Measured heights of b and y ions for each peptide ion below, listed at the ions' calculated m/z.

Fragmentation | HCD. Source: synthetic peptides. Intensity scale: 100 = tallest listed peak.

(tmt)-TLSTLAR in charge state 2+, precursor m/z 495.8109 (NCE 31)
175.119,100.0%[y1] 246.156,3.0%[y2] 331.218,17.0%[b1] 359.240,3.0%[y3] 444.302,12.0%[b2]
460.288,2.0%[y4] 531.334,11.0%[b3] 547.320,11.0%[y5] 632.382,57.0%[b4] 660.404,24.0%[y6]
745.466,67.0%[b5] 816.503,53.0%[b6]

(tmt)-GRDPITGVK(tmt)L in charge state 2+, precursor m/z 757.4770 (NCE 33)
287.192,4.0%[b1] 443.293,20.0%[b2] 489.360,21.0%[y2] 558.320,100.0%[b3] 588.428,5.0%[y3]
645.450,11.0%[y4] 691.930,45.0%[b9++] 746.497,13.0%[y5] 768.457,5.0%[b5] 869.504,3.0%[b6]
956.634,81.0%[y7] 1025.594,7.0%[b8] 1071.661,11.0%[y8]

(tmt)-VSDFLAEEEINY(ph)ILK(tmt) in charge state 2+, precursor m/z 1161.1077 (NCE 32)
329.239,41.0%[b1] 376.276,98.0%[y1] 416.271,18.0%[b2] 489.360,47.0%[y2] 531.298,100.0%[b3]
602.444,25.0%[y3] 678.366,45.0%[b4] 791.450,46.0%[b5] 845.474,11.0%[y4] 862.487,32.0%[b6]
959.516,23.0%[y5] 991.530,30.0%[b7] 1072.600,14.0%[y6] 1120.572,16.0%[b8] 1201.643,10.0%[y7]
1249.615,22.0%[b9] 1330.686,8.0%[y8] 1362.699,14.0%[b10] 1459.728,8.0%[y9] 1476.742,10.0%[b11]
1530.765,10.0%[y10] 1643.849,7.0%[y11] 1719.772,6.0%[b12] 1790.918,8.0%[y12] 1945.940,4.0%[b14]
1992.977,4.0%[y14]

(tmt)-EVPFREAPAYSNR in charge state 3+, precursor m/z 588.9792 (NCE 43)
175.119,44.0%[y1] 289.162,6.0%[y2] 354.177,7.0%[y6++] 359.213,68.0%[b1] 376.194,9.0%[y3]
429.755,14.0%[b5++] 458.281,100.0%[b2] 494.277,11.0%[b6++] 529.795,16.0%[b7++] 532.268,3.0%[y9++]
539.257,15.0%[y4] 555.334,6.0%[b3] 578.322,9.0%[b8++] 610.294,17.0%[y5] 613.840,22.0%[b9++]
654.328,9.0%[y11++] 695.372,8.0%[b10++] 702.402,11.0%[b4] 703.862,14.0%[y12++] 707.347,41.0%[y6]
738.888,2.0%[b11++] 778.384,17.0%[y7] 795.909,5.0%[b12++] 907.427,12.0%[y8]

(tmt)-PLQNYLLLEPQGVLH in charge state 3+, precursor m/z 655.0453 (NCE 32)
156.077,13.0%[y1] 269.161,24.0%[y2] 325.685,28.0%[y6++] 368.229,4.0%[y3] 425.251,17.0%[y4]
440.307,14.0%[b2] 568.366,27.0%[b3] 650.362,100.0%[y6] 682.409,78.0%[b4] 762.414,8.0%[y13++]
779.405,16.0%[y7] 845.472,83.0%[b5] 892.489,28.0%[y8] 958.556,71.0%[b6] 1005.573,23.0%[y9]
1071.640,31.0%[b7] 1118.657,5.0%[y10] 1184.724,4.0%[b8] 1313.767,3.0%[b9]

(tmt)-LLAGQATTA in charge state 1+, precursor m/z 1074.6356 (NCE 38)
191.103,2.0%[y2] 343.254,100.0%[b1] 456.338,72.0%[b2] 527.375,38.0%[b3] 584.397,27.0%[b4]
712.456,34.0%[b5] 783.493,14.0%[b6] 884.540,4.0%[b7]

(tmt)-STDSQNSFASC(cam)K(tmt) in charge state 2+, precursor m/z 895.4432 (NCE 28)
317.202,9.0%[b1] 376.276,17.0%[y1] 418.250,7.0%[b2] 533.277,100.0%[b3] 536.306,15.0%[y2]
620.309,9.0%[b4] 623.338,23.0%[y3] 694.376,22.0%[y4] 748.367,15.0%[b5] 841.444,15.0%[y5]
862.410,12.0%[b6] 928.476,11.0%[y6] 949.442,9.0%[b7] 1042.519,11.0%[y7] 1096.511,9.0%[b8]
1167.548,13.0%[b9] 1170.578,4.0%[y8] 1254.580,9.0%[b10] 1257.609,56.0%[y9] 1414.611,6.0%[b11]
1473.684,10.0%[y11]

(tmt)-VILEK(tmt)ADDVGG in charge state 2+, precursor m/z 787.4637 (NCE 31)
329.239,20.0%[b1] 442.323,8.0%[b2] 521.357,7.0%[b5++] 555.407,6.0%[b3] 556.876,15.0%[b6++]
614.389,100.0%[b7++] 671.903,84.0%[b8++] 684.449,8.0%[b4] 721.437,17.0%[b9++] 749.948,11.0%[b10++]
890.478,6.0%[y7] 1019.521,5.0%[y8] 1132.605,10.0%[y9] 1245.689,12.0%[y10]

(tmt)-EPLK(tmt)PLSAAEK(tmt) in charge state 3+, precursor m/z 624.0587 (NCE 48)
359.213,100.0%[b1] 376.276,48.0%[y1] 456.266,22.0%[b2] 463.807,18.0%[b4++] 505.318,20.0%[y2]
512.334,1.0%[b5++] 568.876,4.0%[b6++] 569.350,14.0%[b3] 576.355,19.0%[y3] 612.392,5.0%[b7++]
647.393,13.0%[y4] 647.910,2.0%[b8++] 651.413,3.0%[y8++] 683.429,1.0%[b9++] 734.425,19.0%[y5]
756.482,3.0%[y10++] 847.509,6.0%[y6] 944.561,31.0%[y7]